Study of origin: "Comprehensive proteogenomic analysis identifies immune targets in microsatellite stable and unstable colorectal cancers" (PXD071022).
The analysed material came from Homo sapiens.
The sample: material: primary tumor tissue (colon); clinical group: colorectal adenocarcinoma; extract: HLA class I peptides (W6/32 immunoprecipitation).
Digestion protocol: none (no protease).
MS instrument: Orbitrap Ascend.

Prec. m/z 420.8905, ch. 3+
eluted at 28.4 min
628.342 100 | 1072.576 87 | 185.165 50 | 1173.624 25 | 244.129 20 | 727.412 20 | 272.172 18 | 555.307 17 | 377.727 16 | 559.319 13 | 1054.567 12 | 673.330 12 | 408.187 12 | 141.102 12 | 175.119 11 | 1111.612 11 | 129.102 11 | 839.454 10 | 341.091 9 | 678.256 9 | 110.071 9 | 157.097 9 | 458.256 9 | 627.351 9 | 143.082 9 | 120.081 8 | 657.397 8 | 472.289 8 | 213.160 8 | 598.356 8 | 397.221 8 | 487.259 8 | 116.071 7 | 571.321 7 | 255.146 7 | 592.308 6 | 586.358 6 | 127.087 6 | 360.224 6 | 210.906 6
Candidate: STVREESSIPR
Probability: 0.99
Alternatives: none
Modifications: none; Calculated monoisotopic mass: 1259.6470 Da; Explained intensity: 30%; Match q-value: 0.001; From protein: Holocytochrome c-type synthase (HCCS, P53701); Residues: 101-111; Order taken from the database: R4-E6, S8-I9
Peak labels: 175.12: y1 | 255.15: y2-NH3 | 272.17: y2 | 472.29: y4 | 487.26: y8^2+ | 559.32: y5 | 1054.57: y9-H2O | 1072.58: y9 | 1173.62: y10